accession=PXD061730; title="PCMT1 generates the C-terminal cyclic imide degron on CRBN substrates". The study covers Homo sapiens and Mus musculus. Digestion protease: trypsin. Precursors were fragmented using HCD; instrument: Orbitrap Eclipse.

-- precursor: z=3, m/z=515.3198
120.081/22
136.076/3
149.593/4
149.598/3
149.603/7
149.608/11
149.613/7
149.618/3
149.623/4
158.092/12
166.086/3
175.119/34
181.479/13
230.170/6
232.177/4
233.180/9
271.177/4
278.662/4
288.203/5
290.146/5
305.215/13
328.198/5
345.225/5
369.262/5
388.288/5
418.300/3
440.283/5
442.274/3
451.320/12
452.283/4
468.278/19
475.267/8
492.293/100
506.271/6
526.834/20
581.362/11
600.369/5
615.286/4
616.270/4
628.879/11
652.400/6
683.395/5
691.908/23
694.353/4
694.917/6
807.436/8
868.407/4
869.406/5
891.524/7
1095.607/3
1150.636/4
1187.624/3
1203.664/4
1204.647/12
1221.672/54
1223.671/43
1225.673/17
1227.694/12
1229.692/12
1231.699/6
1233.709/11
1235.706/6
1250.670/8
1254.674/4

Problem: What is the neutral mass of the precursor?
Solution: 1542.938 Da, obtained as 3 × (m/z − 1.00728).

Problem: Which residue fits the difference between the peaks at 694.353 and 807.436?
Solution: The peaks are 113.083 apart, matching leucine or isoleucine (L/I) with residue mass 113.084.

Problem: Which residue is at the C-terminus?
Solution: Arginine (R).

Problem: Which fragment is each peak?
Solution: 175.119 [y1], 288.203 [y2], 345.225 [y3], 492.293 [y4], 694.353 [y6], 807.436 [y7], 369.262 [b1 2+], 526.834 [b4 2+], 600.369 [b5 2+], 628.879 [b6 2+], 158.092 [y1-NH3], 271.177 [y2-NH3], 328.198 [y3-NH3], 475.267 [y4-NH3], 120.081 [Imm-F], 305.215 [whole tag]

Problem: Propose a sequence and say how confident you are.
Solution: [+304.2071]-K[+304.2071]LSDFGIR
How sure: very high
Runners-up: nothing close

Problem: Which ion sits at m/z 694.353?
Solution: m/z 694.353 = y6; the last 6 residues (SDFGIR), charge 1+.

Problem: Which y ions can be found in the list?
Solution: y1, y2, y3, y4, y6 and y7.

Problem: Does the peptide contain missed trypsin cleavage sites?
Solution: Yes; the enzyme missed 1, after K1.

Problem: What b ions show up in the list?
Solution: b1, b4, b5 and b6.